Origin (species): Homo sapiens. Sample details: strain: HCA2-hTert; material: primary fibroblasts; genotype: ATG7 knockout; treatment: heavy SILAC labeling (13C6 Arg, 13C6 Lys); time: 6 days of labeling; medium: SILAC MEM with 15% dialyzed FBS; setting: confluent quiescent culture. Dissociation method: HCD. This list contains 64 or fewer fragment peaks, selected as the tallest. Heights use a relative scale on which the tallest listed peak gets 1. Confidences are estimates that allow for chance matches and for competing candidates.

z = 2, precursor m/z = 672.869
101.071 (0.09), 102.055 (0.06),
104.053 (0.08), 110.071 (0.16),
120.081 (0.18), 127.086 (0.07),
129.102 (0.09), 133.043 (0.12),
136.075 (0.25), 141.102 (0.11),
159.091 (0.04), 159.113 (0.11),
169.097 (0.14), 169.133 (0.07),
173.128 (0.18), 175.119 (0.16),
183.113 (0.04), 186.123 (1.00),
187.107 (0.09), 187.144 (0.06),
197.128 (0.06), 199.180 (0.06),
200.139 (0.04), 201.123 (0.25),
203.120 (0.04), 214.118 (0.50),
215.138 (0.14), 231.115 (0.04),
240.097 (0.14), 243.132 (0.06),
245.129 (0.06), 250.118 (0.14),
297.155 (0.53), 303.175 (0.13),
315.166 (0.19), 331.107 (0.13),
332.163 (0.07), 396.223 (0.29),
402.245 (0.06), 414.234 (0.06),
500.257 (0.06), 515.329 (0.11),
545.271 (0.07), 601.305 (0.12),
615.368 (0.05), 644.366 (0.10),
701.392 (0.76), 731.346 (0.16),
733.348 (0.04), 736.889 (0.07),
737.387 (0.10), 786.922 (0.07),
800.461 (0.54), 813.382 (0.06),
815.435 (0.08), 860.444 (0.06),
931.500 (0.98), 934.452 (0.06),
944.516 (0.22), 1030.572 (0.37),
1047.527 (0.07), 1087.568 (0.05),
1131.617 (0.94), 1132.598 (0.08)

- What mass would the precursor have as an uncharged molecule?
  M = (m/z − 1.00728) × 2 = 1343.723 Da.

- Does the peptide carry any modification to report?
  Nope.

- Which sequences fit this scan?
  1) NVTVMVGELVGAR | 99%

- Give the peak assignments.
  imm(E) at 102.055; imm(M) at 104.053; internal-VT-CO at 173.128; y(1) at 175.119; internal-VT-H2O at 183.113; a(2) at 186.123; internal-VT at 201.123; internal-VM-CO at 203.120; b(2) at 214.118; internal-EL-CO at 215.138; internal-VM at 231.115; internal-EL at 243.132; b(3)-H2O at 297.155; y(3) at 303.175; b(3) at 315.166; internal-TVM at 332.163; b(4)-H2O at 396.223; y(4) at 402.245; b(4) at 414.234; y(5) at 515.329; b(5) at 545.271; y(6) at 644.366; y(7) at 701.392; y(8) at 800.461; b(8)-NH3 at 813.382; y(9) at 931.500; y(10) at 1030.572; y(11) at 1131.617

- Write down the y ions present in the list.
  y1, y3, y4, y5, y6, y7, y8, y9, y10 and y11.

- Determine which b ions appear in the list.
  b2, b3, b4 and b5.

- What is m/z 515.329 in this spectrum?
  What appears at m/z 515.329 is y(5), namely the last 5 residues (LVGAR), charge 1+.